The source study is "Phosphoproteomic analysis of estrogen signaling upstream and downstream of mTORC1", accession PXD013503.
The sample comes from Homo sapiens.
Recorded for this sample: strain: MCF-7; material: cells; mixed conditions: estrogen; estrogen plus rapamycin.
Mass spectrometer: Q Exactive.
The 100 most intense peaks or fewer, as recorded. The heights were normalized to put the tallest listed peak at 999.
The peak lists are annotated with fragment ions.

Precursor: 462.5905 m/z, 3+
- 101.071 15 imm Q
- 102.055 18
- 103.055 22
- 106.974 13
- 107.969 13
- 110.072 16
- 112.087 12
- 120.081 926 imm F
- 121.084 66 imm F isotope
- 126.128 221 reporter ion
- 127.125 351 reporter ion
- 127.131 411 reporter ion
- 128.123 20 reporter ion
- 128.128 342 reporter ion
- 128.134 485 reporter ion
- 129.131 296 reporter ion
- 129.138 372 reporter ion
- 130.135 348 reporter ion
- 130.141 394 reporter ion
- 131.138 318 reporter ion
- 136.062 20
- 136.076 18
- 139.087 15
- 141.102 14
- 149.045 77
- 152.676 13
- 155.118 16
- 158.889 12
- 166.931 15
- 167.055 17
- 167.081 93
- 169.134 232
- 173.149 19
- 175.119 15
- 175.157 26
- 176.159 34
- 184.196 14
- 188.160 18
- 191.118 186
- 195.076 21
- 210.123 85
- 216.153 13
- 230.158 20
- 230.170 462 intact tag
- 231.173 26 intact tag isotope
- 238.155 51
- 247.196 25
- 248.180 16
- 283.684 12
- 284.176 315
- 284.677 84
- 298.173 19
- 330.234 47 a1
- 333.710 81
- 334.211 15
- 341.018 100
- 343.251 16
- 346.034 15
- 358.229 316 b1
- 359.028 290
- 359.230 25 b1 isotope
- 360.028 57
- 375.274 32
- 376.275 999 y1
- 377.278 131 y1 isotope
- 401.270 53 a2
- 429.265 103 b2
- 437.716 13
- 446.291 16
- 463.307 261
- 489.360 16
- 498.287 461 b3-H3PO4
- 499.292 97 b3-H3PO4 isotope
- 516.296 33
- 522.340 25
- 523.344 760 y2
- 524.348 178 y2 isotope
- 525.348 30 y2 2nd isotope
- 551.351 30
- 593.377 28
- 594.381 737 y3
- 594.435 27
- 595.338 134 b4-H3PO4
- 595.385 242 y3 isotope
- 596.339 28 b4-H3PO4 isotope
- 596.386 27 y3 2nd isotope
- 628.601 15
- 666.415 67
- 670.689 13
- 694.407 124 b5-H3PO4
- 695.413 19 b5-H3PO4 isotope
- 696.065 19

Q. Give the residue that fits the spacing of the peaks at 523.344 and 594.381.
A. Taking the difference yields 71.037, in agreement with alanine (A), residue mass 71.037.

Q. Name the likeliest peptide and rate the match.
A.
1. [TMT6plex]-QAS[Phospho]PVAFK[TMT6plex]: confident, 99%